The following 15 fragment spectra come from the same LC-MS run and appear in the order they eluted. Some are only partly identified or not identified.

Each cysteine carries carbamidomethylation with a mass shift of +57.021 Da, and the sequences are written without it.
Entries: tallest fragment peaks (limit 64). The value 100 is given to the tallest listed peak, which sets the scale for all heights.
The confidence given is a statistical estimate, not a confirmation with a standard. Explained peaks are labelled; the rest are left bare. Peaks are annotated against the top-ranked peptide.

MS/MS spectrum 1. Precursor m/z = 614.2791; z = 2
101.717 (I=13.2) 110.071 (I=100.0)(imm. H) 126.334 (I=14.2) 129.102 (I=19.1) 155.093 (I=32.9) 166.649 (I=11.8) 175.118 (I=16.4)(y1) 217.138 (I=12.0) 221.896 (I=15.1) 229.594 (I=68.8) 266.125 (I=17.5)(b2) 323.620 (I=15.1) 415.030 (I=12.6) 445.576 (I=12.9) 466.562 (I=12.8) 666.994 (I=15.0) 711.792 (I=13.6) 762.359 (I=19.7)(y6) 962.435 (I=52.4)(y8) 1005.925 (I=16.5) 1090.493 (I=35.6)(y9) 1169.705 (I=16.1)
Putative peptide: HQAECALNER 0.90
Elemental formula: C48H78N18O18S | Intensity explained: 44% | From protein: Cytoplasmic protein NCK2 (NCK2, O43639) | Order taken from the database: A3-E4, C5-E9

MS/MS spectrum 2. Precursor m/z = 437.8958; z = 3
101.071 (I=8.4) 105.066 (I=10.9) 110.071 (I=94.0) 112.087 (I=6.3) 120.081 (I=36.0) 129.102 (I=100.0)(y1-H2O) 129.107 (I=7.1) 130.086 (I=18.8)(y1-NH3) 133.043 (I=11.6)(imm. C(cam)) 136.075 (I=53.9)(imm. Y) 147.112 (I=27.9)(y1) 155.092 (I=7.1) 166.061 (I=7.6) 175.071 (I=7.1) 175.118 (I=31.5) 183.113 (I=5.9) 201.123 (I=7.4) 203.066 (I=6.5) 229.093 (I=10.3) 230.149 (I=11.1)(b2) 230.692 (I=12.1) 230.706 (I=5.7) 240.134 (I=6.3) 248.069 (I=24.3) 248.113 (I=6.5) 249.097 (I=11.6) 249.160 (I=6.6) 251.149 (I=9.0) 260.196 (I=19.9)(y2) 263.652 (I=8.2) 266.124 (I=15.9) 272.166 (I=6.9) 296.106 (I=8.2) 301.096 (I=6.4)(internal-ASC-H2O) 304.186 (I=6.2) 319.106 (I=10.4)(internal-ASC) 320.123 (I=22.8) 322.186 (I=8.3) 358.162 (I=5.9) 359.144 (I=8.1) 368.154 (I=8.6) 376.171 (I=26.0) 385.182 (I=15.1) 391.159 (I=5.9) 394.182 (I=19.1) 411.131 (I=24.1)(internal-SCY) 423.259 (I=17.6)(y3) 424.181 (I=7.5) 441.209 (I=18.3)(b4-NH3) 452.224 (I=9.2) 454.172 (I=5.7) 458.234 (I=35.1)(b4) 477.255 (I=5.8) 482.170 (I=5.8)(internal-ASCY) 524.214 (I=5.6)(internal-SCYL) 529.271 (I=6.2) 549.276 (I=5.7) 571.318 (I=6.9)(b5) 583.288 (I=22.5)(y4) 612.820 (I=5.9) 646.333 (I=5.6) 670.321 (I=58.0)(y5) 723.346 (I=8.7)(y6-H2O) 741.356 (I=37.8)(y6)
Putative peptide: TKNNLASCYLK 0.99
Elemental formula: C56H94N16O18S | Intensity explained: 48% | Order taken from the database: T1-K2

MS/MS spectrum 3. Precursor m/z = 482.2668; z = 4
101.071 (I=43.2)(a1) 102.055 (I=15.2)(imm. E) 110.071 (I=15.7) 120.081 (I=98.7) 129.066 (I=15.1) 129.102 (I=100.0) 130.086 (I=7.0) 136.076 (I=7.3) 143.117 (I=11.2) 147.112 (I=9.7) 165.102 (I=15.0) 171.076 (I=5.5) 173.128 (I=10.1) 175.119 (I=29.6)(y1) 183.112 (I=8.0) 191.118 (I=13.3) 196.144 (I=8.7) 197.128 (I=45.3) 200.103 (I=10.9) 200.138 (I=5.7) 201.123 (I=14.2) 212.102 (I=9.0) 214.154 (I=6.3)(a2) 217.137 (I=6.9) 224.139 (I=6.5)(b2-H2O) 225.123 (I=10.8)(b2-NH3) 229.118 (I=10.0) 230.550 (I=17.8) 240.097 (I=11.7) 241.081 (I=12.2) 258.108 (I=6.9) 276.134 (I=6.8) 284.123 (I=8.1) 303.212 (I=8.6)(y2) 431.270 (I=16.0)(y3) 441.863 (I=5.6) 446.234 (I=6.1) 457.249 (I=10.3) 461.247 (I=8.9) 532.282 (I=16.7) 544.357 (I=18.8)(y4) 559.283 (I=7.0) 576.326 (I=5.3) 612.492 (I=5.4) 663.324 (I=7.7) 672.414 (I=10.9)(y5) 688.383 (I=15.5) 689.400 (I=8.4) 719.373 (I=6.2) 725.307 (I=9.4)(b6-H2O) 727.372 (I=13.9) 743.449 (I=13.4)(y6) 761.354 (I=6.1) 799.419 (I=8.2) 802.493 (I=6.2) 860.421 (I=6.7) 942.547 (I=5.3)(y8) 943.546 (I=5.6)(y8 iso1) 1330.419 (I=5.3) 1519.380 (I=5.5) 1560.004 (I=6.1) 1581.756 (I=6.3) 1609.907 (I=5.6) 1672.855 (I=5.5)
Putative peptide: QLQEEDLKAQAQLQKR 0.90
Elemental formula: C81H140N26O28 | Intensity explained: 23% | From protein: Coiled-coil domain-containing protein 50 (CCDC50, Q8IVM0) | Order taken from the database: Q1-K8, A9-Q10

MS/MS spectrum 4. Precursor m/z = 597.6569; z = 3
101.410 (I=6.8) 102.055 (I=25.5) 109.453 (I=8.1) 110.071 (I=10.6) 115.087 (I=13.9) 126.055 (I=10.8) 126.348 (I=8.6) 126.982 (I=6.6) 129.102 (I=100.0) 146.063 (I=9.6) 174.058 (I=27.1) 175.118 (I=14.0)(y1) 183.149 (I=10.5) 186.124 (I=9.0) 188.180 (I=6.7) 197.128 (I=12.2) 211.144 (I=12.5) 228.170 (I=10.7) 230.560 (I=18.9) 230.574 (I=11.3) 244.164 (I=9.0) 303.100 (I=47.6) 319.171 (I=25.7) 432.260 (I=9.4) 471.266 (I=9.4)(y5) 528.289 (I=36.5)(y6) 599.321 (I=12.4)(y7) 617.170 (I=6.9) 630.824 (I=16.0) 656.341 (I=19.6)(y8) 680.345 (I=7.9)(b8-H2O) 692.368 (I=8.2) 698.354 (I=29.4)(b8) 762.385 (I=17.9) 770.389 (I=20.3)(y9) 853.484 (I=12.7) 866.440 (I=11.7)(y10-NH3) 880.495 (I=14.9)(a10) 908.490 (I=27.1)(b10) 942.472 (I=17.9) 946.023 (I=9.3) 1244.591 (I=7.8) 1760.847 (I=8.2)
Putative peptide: TARPGGGTPLLNGAGPGAAR 0.90
Elemental formula: C75H127N27O24 | Intensity explained: 28% | From protein: H(+)/Cl(-) exchange transporter 7 (CLCN7, P51798) | Order taken from the database: T1-T8, P9-L10, P16-A19

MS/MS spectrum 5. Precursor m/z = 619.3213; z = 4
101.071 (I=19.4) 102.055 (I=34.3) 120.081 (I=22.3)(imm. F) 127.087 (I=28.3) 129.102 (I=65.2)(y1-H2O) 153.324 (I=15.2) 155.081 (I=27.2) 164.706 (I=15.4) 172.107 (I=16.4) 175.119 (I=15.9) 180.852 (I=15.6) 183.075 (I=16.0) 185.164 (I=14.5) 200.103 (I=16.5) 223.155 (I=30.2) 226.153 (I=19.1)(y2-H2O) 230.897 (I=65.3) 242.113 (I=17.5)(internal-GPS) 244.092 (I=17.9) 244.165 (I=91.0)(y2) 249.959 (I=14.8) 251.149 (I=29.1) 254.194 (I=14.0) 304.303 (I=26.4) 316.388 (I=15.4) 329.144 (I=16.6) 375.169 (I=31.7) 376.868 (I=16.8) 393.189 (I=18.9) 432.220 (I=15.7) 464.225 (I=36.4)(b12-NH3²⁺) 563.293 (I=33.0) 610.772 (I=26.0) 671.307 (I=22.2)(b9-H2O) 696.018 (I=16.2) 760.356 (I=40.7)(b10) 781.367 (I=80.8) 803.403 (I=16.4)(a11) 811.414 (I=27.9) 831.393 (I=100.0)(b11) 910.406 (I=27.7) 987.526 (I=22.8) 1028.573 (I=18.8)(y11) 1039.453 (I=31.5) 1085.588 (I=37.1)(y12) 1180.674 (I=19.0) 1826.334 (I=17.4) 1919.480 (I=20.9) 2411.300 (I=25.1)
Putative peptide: KASGSGGGSAALGPSGFGPSGGSGTKLPK 0.60

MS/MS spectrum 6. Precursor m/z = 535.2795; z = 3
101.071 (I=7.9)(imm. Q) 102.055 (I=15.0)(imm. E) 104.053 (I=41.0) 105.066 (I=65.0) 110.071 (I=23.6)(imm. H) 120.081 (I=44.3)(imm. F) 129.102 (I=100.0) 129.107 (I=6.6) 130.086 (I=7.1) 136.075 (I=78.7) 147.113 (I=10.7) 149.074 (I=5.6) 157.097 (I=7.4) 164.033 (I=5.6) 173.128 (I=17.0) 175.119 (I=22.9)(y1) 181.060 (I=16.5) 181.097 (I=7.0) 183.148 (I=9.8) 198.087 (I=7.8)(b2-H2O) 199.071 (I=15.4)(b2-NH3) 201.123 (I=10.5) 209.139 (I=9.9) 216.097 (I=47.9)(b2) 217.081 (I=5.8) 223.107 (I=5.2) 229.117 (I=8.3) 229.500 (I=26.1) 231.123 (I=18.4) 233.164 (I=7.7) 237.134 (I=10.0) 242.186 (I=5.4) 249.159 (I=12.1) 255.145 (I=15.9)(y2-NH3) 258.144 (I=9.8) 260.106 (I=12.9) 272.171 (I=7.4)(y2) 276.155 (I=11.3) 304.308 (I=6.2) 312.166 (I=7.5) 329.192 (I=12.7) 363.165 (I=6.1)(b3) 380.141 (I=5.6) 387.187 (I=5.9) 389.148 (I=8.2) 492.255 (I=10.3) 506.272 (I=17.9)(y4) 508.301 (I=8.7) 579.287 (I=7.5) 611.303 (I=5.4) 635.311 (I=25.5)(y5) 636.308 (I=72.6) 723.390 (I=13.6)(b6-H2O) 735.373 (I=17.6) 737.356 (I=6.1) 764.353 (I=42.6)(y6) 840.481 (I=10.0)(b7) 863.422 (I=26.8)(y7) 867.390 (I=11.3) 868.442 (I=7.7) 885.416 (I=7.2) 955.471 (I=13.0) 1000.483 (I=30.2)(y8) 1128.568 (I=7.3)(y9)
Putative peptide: SQFLKHVEEFSPR 0.99
Elemental formula: C73H110N20O21 | Intensity explained: 34% | From protein: DNA replication licensing factor MCM6 (MCM6, Q14566) | Order taken from the database: S1-Q2, F10-S11

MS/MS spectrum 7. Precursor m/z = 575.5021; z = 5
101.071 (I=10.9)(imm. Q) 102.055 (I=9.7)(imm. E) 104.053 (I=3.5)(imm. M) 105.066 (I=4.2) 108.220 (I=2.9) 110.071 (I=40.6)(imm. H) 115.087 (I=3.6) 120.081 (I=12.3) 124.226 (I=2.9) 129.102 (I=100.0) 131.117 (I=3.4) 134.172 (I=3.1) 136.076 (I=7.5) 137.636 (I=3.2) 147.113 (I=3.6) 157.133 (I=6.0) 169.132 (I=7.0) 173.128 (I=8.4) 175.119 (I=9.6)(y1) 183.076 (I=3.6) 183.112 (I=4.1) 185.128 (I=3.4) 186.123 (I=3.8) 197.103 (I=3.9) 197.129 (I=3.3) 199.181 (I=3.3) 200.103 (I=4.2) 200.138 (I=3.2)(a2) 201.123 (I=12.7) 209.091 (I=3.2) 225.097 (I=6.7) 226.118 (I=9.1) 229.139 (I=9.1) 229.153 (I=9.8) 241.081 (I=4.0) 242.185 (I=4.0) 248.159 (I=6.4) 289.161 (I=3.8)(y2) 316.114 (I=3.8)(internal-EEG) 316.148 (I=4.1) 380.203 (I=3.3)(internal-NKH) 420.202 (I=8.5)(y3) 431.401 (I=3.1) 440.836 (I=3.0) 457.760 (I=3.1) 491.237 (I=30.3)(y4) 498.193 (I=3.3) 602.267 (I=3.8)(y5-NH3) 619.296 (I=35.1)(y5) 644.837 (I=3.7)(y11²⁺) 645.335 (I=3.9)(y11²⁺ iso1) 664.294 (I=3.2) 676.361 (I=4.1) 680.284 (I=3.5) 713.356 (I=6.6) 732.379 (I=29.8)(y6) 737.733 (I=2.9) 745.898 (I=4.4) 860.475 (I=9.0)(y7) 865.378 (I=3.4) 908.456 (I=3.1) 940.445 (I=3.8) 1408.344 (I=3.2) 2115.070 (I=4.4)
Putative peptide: INKHNNQQALSHSIEEGLKIQAMNR 0.90
Elemental formula: C120H201N41O39S | Intensity explained: 40% | From protein: E3 ubiquitin-protein ligase RING2 (RNF2, Q99496) | Order taken from the database: I1-I14, E15-L18

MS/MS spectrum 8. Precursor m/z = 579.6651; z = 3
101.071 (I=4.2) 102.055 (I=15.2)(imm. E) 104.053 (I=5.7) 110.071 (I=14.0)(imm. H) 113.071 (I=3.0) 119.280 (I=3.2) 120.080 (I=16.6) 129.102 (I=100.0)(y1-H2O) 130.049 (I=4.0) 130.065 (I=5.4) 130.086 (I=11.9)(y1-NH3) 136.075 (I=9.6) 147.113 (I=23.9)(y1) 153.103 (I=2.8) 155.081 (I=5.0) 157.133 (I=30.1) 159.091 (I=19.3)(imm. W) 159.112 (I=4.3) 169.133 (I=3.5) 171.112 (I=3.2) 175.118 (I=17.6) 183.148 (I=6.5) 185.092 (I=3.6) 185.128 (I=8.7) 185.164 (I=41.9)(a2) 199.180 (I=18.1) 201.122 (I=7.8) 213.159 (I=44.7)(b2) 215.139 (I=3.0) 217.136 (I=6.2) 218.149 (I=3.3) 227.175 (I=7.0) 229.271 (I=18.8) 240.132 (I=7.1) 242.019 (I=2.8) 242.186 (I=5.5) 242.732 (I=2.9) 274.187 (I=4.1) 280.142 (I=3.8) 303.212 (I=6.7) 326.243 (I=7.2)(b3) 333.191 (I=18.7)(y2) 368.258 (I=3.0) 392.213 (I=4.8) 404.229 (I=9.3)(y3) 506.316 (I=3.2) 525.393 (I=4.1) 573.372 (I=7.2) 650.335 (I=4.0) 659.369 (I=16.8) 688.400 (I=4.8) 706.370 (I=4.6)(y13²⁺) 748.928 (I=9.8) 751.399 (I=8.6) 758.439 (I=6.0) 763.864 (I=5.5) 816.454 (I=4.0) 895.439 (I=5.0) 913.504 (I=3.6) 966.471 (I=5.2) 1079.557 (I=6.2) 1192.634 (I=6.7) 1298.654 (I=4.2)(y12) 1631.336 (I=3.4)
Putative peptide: VLIIGSGGREHTLAWK 0.90
Elemental formula: C79H129N23O21 | Intensity explained: 48% | From protein: Trifunctional purine biosynthetic protein adenosine-3 (GART, P22102) | Order taken from the database: V1-L2, G5-L13
Probable co-eluting peptide: RVHLMNPMVPGLTGSK/3 at m/z 579.65, with y4 392.21, b4 506.32, y7 659.37, b6 751.40, y8 758.44

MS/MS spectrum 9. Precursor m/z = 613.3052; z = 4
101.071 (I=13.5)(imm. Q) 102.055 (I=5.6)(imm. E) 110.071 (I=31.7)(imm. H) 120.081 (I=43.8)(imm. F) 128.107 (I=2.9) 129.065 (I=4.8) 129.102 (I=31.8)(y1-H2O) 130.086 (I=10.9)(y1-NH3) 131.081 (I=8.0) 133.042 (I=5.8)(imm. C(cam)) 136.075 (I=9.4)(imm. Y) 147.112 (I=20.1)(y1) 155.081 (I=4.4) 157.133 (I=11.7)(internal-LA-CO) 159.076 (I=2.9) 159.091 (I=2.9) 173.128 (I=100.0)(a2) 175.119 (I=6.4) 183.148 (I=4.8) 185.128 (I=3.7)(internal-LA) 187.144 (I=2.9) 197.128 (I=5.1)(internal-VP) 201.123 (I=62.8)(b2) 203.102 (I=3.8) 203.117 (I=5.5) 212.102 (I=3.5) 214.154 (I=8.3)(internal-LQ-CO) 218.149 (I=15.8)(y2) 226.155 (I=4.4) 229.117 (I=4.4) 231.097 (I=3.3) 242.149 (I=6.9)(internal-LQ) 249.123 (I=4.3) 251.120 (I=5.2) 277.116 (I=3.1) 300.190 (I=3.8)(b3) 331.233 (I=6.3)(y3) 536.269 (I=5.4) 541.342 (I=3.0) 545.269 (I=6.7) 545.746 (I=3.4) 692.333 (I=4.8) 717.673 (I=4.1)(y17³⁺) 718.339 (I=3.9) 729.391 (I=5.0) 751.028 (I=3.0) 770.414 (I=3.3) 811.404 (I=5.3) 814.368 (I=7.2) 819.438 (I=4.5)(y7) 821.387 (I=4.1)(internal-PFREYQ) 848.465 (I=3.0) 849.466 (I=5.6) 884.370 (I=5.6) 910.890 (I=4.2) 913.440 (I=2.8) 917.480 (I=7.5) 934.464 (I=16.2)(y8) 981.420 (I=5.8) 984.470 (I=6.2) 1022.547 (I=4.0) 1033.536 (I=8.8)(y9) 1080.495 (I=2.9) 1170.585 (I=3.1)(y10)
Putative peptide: SLVPFREYQCHVDSCLQLAK 0.90
Elemental formula: C107H168N30O32S2 | Intensity explained: 71% | From protein: BRCA1-A complex subunit RAP80 (UIMC1, Q96RL1) | Order taken from the database: S1-L2, P4-C10, S14-Q17

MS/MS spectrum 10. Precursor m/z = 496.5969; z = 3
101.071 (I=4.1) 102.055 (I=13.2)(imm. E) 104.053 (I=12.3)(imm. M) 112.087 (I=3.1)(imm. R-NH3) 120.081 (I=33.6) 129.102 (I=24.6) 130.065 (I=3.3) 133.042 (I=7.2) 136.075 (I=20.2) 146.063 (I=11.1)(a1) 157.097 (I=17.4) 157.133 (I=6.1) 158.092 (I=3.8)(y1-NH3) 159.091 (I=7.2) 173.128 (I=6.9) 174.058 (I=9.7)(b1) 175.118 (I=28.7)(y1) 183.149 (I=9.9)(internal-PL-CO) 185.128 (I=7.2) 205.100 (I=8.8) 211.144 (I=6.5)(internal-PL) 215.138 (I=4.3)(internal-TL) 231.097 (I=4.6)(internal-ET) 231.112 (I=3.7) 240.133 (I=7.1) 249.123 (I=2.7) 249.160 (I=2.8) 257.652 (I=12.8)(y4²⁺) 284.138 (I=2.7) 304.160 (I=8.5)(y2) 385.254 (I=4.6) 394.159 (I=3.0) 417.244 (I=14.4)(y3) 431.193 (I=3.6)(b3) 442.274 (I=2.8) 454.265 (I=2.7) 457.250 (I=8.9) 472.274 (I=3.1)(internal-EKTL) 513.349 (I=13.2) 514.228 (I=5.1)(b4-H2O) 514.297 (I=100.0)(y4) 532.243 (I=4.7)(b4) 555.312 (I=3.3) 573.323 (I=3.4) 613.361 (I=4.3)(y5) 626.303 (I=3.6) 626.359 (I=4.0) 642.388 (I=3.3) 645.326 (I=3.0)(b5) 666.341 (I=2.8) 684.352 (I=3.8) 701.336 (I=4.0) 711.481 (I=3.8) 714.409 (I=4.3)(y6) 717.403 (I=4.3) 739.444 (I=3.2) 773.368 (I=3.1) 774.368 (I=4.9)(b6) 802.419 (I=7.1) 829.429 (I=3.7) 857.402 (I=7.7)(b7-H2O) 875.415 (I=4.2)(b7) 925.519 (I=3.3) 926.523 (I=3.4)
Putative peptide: (ac)-MEKTLETVPLER 0.99
Elemental formula: C64H110N16O22S | Intensity explained: 52% | From protein: Heterogeneous nuclear ribonucleoproteins A2/B1 (HNRNPA2B1, P22626) | Order taken from the database: E2-K3

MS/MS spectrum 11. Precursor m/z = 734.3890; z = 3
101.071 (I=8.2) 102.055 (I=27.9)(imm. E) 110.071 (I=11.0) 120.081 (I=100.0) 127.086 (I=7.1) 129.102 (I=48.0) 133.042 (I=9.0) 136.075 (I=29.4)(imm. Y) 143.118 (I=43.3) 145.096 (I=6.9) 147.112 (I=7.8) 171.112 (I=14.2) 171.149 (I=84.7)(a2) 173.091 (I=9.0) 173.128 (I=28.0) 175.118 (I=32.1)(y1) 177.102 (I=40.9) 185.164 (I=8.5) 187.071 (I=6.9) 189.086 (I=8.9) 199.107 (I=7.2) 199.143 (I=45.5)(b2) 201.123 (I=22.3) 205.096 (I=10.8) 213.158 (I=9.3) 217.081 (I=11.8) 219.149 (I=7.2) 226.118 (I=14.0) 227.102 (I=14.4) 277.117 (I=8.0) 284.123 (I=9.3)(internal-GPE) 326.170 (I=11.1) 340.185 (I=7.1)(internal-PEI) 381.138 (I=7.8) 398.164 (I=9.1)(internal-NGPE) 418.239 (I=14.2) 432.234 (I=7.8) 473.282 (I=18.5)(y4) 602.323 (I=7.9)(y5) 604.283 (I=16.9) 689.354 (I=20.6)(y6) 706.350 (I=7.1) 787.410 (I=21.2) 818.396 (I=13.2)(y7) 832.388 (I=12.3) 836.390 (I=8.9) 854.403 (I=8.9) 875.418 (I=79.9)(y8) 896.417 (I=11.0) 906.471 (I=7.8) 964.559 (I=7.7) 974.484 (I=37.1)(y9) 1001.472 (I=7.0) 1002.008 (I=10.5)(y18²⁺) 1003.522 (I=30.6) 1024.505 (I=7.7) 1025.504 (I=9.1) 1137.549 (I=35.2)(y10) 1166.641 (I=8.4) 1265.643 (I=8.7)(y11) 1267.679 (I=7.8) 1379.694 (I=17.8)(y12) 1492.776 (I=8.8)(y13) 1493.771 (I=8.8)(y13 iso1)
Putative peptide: VVNGPEILNKYVGESEANIR 0.99
Elemental formula: C96H157N27O32 | Intensity explained: 43% | From protein: Vesicle-fusing ATPase (NSF, P46459) | Order taken from the database: N3-I7, A17-I19
Probable co-eluting peptide: MHILEETFAEPSLQATQMK/3 at m/z 735.37, with y1 147.11, y6 706.35, b7 854.40, y8 906.47, b8 1001.47, y9 1003.52

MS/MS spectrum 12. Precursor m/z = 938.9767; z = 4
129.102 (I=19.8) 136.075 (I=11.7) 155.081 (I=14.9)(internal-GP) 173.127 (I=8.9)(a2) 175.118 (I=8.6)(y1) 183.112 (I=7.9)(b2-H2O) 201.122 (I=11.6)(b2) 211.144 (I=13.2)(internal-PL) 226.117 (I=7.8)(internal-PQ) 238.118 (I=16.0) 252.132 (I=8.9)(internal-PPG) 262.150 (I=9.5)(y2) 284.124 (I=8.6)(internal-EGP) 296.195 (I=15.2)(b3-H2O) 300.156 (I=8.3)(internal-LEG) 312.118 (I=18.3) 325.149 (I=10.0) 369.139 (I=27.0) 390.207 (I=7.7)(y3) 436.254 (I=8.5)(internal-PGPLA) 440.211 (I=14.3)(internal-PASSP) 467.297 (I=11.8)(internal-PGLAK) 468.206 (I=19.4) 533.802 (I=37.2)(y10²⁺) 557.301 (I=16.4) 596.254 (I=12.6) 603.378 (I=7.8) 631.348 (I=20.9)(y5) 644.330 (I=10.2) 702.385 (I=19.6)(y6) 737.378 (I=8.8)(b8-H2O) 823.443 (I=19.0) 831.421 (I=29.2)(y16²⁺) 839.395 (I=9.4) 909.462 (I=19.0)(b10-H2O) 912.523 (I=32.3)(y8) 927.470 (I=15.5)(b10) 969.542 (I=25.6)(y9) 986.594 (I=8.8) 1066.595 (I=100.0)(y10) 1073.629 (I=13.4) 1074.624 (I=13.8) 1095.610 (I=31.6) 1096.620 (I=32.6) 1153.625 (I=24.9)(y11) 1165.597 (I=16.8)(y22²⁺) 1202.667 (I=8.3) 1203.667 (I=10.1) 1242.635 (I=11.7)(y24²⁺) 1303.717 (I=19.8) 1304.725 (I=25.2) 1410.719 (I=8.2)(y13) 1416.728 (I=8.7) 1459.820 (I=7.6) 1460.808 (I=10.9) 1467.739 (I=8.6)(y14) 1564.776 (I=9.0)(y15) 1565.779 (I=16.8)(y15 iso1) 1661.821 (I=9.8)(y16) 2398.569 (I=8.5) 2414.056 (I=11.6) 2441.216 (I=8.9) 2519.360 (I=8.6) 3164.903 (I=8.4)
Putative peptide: VTLEGPSATAPASSPGLAKPQMPPGPCSPGPLAQLQSR 0.90
Elemental formula: C162H266N46O52S2 | Intensity explained: 57% | From protein: Coiled-coil and C2 domain-containing protein 1A (CC2D1A, Q6P1N0) | Order taken from the database: V1-T2, L3-A10, P11-S14, P15-G16, L17-M22, P26-C27, P31-L32, Q34-L35

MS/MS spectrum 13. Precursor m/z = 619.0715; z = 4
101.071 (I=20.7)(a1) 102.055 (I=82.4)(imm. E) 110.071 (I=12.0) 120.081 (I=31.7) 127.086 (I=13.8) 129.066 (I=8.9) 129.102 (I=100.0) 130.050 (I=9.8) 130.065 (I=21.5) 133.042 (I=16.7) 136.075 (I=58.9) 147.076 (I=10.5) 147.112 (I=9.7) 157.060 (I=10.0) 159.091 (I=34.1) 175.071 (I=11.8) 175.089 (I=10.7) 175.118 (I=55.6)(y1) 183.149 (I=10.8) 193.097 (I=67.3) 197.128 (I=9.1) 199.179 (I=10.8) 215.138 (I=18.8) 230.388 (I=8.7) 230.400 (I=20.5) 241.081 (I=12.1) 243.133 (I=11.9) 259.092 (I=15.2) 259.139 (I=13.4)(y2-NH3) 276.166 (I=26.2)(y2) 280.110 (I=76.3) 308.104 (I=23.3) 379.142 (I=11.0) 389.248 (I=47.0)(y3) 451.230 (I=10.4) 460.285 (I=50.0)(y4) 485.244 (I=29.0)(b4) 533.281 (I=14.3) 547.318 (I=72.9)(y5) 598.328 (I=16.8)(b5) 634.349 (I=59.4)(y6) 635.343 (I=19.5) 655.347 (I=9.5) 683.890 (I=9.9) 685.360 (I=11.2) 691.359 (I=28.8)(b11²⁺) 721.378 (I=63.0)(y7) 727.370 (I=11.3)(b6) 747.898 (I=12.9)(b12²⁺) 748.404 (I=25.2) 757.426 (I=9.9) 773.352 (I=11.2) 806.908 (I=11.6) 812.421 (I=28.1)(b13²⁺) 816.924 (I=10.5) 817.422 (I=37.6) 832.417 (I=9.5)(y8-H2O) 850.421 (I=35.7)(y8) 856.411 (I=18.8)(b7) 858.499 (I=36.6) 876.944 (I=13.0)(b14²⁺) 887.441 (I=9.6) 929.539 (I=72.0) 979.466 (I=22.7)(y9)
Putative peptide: QRAELEELRQQLEESSSALTR 0.99
Elemental formula: C101H173N33O39 | Intensity explained: 43% | From protein: Centrosomal protein of 131 kDa (CEP131, Q9UPN4) | Order taken from the database: Q1-E4, L8-Q11

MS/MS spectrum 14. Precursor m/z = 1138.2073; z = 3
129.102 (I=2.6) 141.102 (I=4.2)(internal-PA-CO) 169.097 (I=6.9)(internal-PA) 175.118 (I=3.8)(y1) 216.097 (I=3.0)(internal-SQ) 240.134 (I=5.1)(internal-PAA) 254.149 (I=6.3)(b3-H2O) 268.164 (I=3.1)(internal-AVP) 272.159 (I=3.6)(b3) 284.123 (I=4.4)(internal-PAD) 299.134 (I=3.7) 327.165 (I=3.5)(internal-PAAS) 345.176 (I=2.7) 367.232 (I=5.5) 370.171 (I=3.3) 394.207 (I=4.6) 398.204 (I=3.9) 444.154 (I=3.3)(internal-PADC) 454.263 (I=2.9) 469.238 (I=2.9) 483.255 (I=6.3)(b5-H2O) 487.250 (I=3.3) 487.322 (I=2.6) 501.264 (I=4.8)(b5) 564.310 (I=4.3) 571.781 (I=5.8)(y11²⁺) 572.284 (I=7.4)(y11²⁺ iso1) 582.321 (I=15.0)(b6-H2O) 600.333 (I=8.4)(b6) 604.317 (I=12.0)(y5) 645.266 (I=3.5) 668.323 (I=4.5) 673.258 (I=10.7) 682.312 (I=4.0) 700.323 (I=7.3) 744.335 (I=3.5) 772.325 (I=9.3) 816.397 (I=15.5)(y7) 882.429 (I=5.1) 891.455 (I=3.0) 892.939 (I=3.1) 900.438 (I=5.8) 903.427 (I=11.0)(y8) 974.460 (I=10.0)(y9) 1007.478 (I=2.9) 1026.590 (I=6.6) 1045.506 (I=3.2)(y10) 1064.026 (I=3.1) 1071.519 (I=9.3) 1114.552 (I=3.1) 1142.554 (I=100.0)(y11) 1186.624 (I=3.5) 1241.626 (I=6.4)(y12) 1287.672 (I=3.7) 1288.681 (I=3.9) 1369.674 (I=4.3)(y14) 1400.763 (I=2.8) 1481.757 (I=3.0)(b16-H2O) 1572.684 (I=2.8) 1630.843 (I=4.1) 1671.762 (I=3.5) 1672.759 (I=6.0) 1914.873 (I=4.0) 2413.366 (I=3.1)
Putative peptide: ALSQTVPSSGTNGVSLPADCTGAVPAASPDTAAWR 0.90
Elemental formula: C144H230N42O52S | Intensity explained: 61% | From protein: Ran-binding protein 3 (RANBP3, Q9H6Z4) | Order taken from the database: A1-S3, Q4-T5, P7-T21, G22-A23, P29-D30, T31-W34

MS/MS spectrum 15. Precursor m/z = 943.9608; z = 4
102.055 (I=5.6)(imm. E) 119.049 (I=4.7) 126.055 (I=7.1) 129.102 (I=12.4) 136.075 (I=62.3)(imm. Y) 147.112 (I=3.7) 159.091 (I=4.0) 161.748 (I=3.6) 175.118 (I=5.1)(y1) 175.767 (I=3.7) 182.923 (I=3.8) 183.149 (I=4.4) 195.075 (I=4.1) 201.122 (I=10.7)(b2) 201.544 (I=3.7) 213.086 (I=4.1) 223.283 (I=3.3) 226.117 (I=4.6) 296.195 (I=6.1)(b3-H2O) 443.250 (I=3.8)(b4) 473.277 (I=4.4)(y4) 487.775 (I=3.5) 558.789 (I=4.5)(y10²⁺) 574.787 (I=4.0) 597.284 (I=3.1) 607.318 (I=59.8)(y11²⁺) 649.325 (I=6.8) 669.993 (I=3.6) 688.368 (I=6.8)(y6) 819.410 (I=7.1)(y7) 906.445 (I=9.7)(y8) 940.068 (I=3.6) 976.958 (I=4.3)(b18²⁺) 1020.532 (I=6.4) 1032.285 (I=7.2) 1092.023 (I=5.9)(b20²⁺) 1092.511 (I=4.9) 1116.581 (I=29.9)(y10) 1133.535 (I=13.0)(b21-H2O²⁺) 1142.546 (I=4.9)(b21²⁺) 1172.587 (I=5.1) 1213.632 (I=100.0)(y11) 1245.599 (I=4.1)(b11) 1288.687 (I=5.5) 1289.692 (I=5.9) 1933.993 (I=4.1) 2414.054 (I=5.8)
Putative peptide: ISIESACEKQVHEVGLDGTETYLPPLSMSQNLAR 0.90
Elemental formula: C161H262N44O56S2 | Intensity explained: 72% | From protein: Mediator of RNA polymerase II transcription subunit 17 (MED17, Q9NVC6) | Order taken from the database: I1-S2, I3-E4, S5-V11, H12-G18, T19-E20, Y22-L23, P25-L26, S29-Q30, N31-A33

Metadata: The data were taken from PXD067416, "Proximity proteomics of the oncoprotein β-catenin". The biological material was derived from Homo sapiens. Transfected 293T cells were labelled with biotin, lysed in RIPA buffer, and biotinylated proteins were captured on streptavidin beads and digested on-bead with trypsin. Peptides were run on nano-LC C18 (60 min) with Orbitrap Velos Pro data-dependent CID. Peptides were produced with trypsin as the protease. Instrument: LTQ Orbitrap Velos (fragmentation by HCD).